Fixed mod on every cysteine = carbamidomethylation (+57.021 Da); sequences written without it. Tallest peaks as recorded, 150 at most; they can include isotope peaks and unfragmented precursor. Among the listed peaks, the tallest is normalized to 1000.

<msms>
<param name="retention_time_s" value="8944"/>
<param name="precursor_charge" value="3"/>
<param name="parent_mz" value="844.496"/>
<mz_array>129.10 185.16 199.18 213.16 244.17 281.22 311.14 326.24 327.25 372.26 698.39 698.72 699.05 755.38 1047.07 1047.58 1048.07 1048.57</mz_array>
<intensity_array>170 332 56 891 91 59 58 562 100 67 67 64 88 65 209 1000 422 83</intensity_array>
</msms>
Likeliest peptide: VLLLPPDVSALATQAEIESIVKPK [low]
Peak labels: 244.17 is y2, 372.26 is y3, 213.16 is b2, 326.24 is b3, 129.10 is y1-H2O, 185.16 is a2, 327.25 is b3 iso1

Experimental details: This one is from Homo sapiens. Sample details: strain: U2OS; material: cells. Digestion: trypsin. Instrument for these spectra: Q Exactive.